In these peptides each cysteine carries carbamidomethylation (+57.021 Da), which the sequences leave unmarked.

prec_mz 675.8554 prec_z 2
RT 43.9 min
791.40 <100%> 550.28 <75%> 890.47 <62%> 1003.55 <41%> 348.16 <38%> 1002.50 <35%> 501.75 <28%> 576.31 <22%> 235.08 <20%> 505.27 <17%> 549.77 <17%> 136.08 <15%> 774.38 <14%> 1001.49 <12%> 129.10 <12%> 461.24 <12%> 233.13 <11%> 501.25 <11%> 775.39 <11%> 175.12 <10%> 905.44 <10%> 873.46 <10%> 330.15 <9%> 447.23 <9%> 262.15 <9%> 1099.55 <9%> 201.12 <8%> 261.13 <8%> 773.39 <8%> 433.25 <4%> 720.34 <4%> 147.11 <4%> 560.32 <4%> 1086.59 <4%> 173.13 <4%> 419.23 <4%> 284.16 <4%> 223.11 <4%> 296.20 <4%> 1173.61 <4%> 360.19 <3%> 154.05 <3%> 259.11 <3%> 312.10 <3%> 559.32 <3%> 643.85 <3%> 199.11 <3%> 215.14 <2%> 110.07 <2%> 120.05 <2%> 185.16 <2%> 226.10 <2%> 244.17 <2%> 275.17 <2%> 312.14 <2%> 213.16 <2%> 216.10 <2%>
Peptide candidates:
- ISM[+15.9949]LVNTAGSVSR - 0.99
Modifications: oxidation on M3
Calculated mass: 1349.6973 Da
From protein: Fibronectin type III-like domain-containing protein (LOC543515, A0A3Q7EQN7)
Observed mass: 1349.696 Da
Residues whose order the peaks leave open: I1-S2, N6-T7, G9-V11
Annotated peaks:
791.40 <100%>(y_8) 550.28 <75%>(?) 890.47 <62%>(y_9) 1003.55 <41%>(y_10) 348.16 <38%>(b_3) 1002.50 <35%>(?) 501.75 <28%>(?) 576.31 <22%>(y_6) 235.08 <20%>(int SM[+15.9949]) 505.27 <17%>(y_5) 549.77 <17%>(?) 136.08 <15%>(?) 774.38 <14%>(y_8-NH3) 1001.49 <12%>(?) 129.10 <12%>(?) 461.24 <12%>(b_4) 233.13 <11%>(int M[+15.9949]L-CO) 501.25 <11%>(?) 775.39 <11%>(b_7) 175.12 <10%>(y_1) 905.44 <10%>(?) 873.46 <10%>(?) 330.15 <9%>(b_3-H2O) 447.23 <9%>(int SM[+15.9949]LV) 262.15 <9%>(y_2) 1099.55 <9%>(?) 201.12 <8%>(b_2) 261.13 <8%>(int M[+15.9949]L) 773.39 <8%>(y_8-H2O) 433.25 <4%>(a_4) 720.34 <4%>(?) 147.11 <4%>(?) 560.32 <4%>(?) 1086.59 <4%>(y_11-CH4SO) 173.13 <4%>(a_2) 419.23 <4%>(?) 284.16 <4%>(b_3-CH4SO) 223.11 <4%>(?) 296.20 <4%>(?) 1173.61 <4%>(?) 360.19 <3%>(int M[+15.9949]LV) 154.05 <3%>(?) 259.11 <3%>(?) 312.10 <3%>(?) 559.32 <3%>(?) 643.85 <3%>(parent-CH4SO^2) 199.11 <3%>(?) 215.14 <2%>(?) 110.07 <2%>(?) 120.05 <2%>(?) 185.16 <2%>(int LV-CO) 226.10 <2%>(?) 244.17 <2%>(?) 275.17 <2%>(?) 312.14 <2%>(?) 213.16 <2%>(int LV) 216.10 <2%>(int NT)

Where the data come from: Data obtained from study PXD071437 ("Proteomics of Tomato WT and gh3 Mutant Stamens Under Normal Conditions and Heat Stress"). Material from Solanum lycopersicum was analysed. Recorded for this sample: strain: Micro-Tom; material: stamens from 10 mm floral buds. The protein sample was treated with trypsin for digestion. The instrument was Q Exactive.